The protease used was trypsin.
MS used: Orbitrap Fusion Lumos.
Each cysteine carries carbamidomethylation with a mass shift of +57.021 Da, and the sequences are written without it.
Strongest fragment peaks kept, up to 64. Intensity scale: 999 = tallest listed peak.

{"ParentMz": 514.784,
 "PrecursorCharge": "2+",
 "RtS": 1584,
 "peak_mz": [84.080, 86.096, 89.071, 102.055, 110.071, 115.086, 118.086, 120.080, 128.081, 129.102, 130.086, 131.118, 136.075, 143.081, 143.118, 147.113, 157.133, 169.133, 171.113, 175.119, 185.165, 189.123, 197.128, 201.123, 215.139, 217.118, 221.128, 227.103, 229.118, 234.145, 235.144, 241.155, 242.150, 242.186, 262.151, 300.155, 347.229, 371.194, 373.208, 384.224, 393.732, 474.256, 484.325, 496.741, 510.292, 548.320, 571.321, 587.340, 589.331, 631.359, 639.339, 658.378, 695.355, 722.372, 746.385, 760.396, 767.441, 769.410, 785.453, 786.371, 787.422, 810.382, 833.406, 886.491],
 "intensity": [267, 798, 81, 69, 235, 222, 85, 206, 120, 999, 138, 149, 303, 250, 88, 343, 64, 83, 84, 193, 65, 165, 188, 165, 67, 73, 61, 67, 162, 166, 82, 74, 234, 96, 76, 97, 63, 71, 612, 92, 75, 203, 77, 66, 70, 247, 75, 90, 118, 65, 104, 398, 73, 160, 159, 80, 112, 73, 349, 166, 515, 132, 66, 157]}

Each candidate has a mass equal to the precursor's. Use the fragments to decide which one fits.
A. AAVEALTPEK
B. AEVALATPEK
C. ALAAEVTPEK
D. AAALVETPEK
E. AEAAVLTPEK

AAVEALTPEK, option A.

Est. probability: 0.99
Interpreted peaks: 147.113: y1, 373.208: y3, 474.256: y4, 587.340: y5, 658.378: y6, 787.422: y7, 886.491: y8, 143.081: b2, 242.150: b3, 371.194: b4, 129.102: y1-H2O, 130.086: y1-NH3, 769.410: y7-H2O, 115.086: a2, 300.155: int(AVE), 84.080: immonium K-NH3, 86.096: immonium L/I, 102.055: immonium E